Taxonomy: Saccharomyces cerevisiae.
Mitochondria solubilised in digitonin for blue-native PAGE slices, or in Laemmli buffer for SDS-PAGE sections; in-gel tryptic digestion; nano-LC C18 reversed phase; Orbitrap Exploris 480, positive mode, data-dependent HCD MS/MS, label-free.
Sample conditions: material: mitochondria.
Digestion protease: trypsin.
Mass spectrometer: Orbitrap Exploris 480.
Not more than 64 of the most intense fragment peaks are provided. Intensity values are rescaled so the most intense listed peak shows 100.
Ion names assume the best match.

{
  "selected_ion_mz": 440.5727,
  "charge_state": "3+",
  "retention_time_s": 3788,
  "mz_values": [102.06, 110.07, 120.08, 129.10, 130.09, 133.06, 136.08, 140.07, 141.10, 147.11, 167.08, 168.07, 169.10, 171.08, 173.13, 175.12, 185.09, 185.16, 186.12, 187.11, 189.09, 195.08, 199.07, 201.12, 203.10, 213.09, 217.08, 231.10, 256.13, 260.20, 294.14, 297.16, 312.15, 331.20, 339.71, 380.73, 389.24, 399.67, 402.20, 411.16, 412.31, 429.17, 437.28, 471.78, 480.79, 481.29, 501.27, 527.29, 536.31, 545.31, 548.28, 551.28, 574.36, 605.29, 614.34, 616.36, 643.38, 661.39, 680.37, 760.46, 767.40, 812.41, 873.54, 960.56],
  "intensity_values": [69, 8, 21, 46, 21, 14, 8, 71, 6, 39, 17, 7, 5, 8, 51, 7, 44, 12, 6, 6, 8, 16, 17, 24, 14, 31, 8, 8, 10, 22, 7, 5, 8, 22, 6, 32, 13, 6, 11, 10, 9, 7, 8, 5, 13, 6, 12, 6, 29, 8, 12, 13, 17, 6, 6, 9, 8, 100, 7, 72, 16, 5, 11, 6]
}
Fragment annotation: 102.06: a1, 129.10: y1-H2O, 130.09: y1-NH3, 147.11: y1, 169.10: internal VS-H2O, 173.13: internal SL-CO, 187.11: internal VS, 189.09: internal ES-CO, 199.07: internal ES-H2O, 201.12: internal SL, 203.10: a2, 213.09: b2-H2O, 217.08: internal ES, 231.10: b2, 260.20: y2, 331.20: y5^2, 380.73: y6^2, 389.24: y3, 402.20: internal SK[+57.0215]E, 429.17: b4-H2O, 437.28: y7^2, 471.78: y8-H2O^2, 480.79: y8^2, 501.27: internal VSK[+57.0215]E, 536.31: y9-H2O^2, 545.31: y9^2, 574.36: y4, 643.38: y5-H2O, 661.39: y5, 760.46: y6, 873.54: y7, 960.56: y8
Sequence: ETESLVSK[+57.0215]ELK, 90%
PTMs: carbamidomethylation on K8
Chemical formula: C56H98N14O22
Theoretical neutral mass: 1318.6980 Da
Share of listed intensity explained: 66%
Cleavages seen: 9 of 10
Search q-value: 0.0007
Organism: Saccharomyces cerevisiae
Residues the ladder does not order: E1-T2